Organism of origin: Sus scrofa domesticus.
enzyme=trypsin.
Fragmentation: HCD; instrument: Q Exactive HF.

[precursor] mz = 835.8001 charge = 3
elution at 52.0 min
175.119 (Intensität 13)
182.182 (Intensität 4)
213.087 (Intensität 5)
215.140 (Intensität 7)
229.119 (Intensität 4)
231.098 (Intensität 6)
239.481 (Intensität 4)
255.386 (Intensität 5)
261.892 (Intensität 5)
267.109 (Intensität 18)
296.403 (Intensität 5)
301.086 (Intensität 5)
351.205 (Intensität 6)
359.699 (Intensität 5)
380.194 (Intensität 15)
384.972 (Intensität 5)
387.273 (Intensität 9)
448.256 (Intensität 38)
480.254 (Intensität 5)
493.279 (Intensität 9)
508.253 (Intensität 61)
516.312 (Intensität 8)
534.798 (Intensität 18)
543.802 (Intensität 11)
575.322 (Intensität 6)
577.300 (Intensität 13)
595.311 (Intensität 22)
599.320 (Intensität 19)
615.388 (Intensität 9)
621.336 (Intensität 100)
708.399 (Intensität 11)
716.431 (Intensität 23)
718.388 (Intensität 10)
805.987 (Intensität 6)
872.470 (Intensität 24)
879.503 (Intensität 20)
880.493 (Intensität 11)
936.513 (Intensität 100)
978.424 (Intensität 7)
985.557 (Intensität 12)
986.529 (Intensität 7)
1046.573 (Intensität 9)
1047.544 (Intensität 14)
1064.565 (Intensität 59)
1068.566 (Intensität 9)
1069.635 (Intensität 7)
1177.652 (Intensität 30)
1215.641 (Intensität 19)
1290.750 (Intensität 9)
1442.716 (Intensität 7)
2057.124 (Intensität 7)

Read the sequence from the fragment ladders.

The precursor ion (m/z 835.8001, charge 3+) has a neutral mass of 2504.378 Da.

y series from the C-terminal end, starting value H2O + H+ (19.018):
y1 175.119: +156.101 = R
y3 387.273: +212.154 = perhaps L/I + V (order unknown)
y4 516.312: +129.039 = E
y5 615.388: +99.076 = V
y6 716.431: +101.043 = T
y7 879.503: +163.072 = Y
y8 936.513: +57.010 = G
y9 1064.565: +128.052 = Q
y10 1177.652: +113.087 = L/I
y11 1290.750: +113.098 = L/I
Mass difference, last y ion to MH+: 1214.64 = an unresolved gap

Reading from the N-terminal end, the b series starts at a proton (1.007):
b2 267.109: +266.102 = perhaps E + H (order unknown)
b3 380.194: +113.085 = L/I
b4 508.253: +128.059 = Q
b5 621.336: +113.083 = L/I
b6 718.388: +97.052 = P
b8 872.470: +154.082 = perhaps G + P (order unknown)
b9 985.557: +113.087 = L/I
b11 1215.641: +230.084 = perhaps E + T (order unknown)

So far the sequence reads {266.102}LQLP{154.082}L{230.084}LLQGYTVE{212.154}R, with masses in place of the unread parts. L is written for L/I.

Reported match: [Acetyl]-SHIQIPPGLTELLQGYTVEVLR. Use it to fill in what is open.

Gap 266.102 -> [Acetyl]-SH (266.102)
Gap 154.082 -> PG (154.074)
Gap 230.084 -> TE (230.090)
Gap 212.154 -> VL (212.152)
Total: 2504.364 Da calculated, 2504.378 Da from the precursor.

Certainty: confident
Annotated peaks: 175.119 is y1+, 213.087 is int TE-H2O, 215.140 is int LT, 229.119 is int VE, 231.098 is int TE, 267.109 is b2+, 359.699 is b6++, 380.194 is b3+, 387.273 is y3+, 493.279 is b9++, 508.253 is b4+, 516.312 is y4+, 534.798 is b10-H2O++, 543.802 is b10++, 595.311 is int PPGLTE, 599.320 is b11-H2O++, 615.388 is y5+, 621.336 is b5+, 716.431 is y6+, 718.388 is b6+, 872.470 is b8+, 879.503 is y7+, 936.513 is y8+, 985.557 is b9+, 986.529 is b18-H2O++, 1046.573 is y9-H2O+, 1047.544 is y9-NH3+, 1064.565 is y9+, 1177.652 is y10+, 1215.641 is b11+, 1290.750 is y11+